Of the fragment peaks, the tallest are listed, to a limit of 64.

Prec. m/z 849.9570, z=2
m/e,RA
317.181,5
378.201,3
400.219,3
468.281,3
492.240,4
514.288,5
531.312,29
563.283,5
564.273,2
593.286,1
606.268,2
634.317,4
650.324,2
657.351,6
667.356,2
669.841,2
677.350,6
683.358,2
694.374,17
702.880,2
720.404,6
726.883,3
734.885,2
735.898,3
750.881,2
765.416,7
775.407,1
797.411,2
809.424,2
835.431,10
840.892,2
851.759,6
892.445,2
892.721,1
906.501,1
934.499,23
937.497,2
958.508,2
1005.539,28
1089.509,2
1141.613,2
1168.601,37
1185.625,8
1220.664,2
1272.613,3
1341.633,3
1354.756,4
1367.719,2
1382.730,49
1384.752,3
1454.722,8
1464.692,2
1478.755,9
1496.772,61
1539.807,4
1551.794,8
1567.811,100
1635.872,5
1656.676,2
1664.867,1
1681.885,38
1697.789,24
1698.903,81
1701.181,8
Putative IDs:
- IIENLHDVAYK(+86.04)NAL (prob. 0.90)
Chemical formula: C77H123N19O24
Calculated mass: 1697.8988 Da
Error: +0.4 ppm
Explained intensity: 74%
Cleavages seen: 8 of 13
Taxon: Mus musculus
Precursor neutral mass: 1697.899 Da
Residues whose order the peaks leave open: I1-H6
Annotated peaks:
317.181: y3
378.201: internal YK(+86.04)
400.219: internal K(+86.04)NA
514.288: y4-NH3
531.312: y4
563.283: internal AYK(+86.04)N
677.350: y5-NH3
683.358: b11-NH3(2+)
694.374: y5
720.404: b6
765.416: y6
775.407: b13-H2O(2+)
835.431: b7
906.501: a8
934.499: b8
1005.539: b9
1168.601: b10
1382.730: b11
1454.722: y12-H2O
1478.755: b12-H2O
1496.772: b12
1539.807: a13
1567.811: b13
1698.903: precursor

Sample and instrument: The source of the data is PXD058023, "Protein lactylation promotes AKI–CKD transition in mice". Organism(s): Mus musculus. Sample conditions: material: kidney. The proteins were cleaved with trypsin. Recorded on timsTOF Pro. Multiply charged fragments may be listed at their singly charged m/z, since the data were charge-deconvoluted.